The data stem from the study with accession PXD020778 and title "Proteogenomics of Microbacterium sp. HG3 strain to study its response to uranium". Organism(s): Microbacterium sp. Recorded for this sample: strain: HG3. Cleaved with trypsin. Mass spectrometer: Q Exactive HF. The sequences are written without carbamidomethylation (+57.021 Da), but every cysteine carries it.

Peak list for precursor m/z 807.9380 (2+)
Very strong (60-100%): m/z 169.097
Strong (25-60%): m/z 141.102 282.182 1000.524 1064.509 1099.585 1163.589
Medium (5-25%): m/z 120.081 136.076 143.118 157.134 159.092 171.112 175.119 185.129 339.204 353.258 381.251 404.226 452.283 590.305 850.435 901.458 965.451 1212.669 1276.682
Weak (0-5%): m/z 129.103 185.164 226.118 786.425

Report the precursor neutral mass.
Taking the proton mass 1.00728 off the m/z and then multiplying by 2 gives 1613.861 Da.

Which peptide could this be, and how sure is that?
#1 AVPAIVVDM(ox)LWSAAR | 99%

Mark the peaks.
a2 (143.118), imm. W (159.092), b2 (171.112), y1 (175.119), int(PAI) (282.182), b4 (339.204), int(VPAI) (381.251), y4 (404.226), b5 (452.283), y5 (590.305), y7-CH4SO (786.425), y7 (850.435), y8-CH4SO (901.458), y8 (965.451), y9-CH4SO (1000.524), y9 (1064.509), y10-CH4SO (1099.585), y10 (1163.589), y11-CH4SO (1212.669), y11 (1276.682)

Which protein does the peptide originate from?
Flagellar biosynthesis protein (F6W70_08915, A0AAD4A0D7, Microbacterium maritypicum), residues 39 to 53 (other genes whose proteins hold it: 2).

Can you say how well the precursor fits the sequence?
Error +0.9 ppm vs. calculated m/z 807.9373.

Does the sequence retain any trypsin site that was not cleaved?
The peptide contains none.

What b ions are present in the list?
b2, b4 and b5.